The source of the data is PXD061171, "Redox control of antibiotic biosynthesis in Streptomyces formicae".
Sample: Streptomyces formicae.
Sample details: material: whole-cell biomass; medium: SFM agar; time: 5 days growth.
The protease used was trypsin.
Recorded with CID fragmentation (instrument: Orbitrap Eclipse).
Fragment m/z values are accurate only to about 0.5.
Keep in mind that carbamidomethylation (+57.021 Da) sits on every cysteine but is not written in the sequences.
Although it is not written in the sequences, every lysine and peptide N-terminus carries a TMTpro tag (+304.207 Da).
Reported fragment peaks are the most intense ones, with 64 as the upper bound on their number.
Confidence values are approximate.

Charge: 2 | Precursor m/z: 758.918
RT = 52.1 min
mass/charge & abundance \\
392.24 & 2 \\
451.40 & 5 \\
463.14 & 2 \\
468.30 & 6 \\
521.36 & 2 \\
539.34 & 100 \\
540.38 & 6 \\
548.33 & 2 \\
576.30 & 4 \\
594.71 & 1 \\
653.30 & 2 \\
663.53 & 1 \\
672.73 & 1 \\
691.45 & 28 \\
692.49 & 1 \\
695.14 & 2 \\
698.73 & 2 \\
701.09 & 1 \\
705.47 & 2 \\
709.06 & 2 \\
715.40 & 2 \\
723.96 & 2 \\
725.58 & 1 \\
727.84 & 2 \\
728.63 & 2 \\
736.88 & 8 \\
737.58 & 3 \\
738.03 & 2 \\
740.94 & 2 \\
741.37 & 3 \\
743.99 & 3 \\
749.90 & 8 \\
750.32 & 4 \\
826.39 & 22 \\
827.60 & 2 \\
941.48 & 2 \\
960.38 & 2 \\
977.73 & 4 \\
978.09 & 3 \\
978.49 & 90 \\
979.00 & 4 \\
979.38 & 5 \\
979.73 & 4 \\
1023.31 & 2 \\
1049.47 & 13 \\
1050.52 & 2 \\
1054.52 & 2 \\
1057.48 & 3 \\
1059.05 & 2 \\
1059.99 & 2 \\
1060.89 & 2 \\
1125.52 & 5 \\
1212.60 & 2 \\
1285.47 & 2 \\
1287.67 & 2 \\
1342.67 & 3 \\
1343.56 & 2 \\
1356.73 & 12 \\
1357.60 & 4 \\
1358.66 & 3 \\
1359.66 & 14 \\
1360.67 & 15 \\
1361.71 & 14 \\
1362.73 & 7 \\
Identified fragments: 468.30 -> y4+, 539.34 -> y5+ +A, 826.39 -> y8+ +TAD, 941.48 -> y9+ +D, 1054.52 -> y10+ +L, 1125.52 -> y11+ +A, 392.24 -> b1+ +S, 576.30 -> b3+ +AL, 691.45 -> b4+ +D, 978.49 -> b7+ +TAD, 1049.47 -> b8+ +A, 1342.67 -> b11+ +PPV, 749.90 -> precursor-H2O++, 540.38 -> y5+ isotope, 692.49 -> b4+ isotope, 1050.52 -> b8+ isotope, 1343.56 -> b11+ isotope
Candidate peptides:
#1 SALDTADAPPVR, probability 99%
Mods: only the fixed ones; Protein: N-terminal of MaoC-like dehydratase domain-containing protein (KY5_1011c, A0A291Q2T3)